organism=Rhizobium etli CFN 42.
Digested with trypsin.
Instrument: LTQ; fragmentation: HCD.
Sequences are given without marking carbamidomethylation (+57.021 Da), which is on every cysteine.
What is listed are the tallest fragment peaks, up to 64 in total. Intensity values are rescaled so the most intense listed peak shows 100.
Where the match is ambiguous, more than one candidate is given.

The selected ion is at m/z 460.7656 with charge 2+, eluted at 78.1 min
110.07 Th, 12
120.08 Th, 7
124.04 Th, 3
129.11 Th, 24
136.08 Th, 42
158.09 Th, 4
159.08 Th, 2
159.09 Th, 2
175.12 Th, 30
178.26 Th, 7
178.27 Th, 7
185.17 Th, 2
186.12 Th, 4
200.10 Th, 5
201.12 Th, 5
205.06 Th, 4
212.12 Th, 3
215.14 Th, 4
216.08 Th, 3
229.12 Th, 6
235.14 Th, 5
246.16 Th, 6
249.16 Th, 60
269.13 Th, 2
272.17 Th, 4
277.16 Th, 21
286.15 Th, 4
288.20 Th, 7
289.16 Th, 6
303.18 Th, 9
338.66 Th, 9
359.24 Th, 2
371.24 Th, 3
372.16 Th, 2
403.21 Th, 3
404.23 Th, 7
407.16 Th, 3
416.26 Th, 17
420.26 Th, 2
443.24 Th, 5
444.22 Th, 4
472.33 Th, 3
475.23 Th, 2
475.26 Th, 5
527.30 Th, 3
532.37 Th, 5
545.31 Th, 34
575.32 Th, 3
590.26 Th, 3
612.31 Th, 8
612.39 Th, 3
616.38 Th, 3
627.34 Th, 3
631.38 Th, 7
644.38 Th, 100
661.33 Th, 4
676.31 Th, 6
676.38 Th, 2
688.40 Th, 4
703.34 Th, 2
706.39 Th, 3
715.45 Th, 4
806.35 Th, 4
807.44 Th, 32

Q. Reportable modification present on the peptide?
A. No.

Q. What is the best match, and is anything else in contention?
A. LYVELQR 99%

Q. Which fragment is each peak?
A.
y1 175.12
y2 303.18
y3 416.26
y4 545.31
y5 644.38
y6 807.44
y6++ 404.23
b2 277.16
y1-NH3 158.09
y2-NH3 286.15
y4-H2O 527.30
y5-NH3 627.34
a2 249.16
int(VE-CO) 201.12
int(VE) 229.12
Y immonium 136.08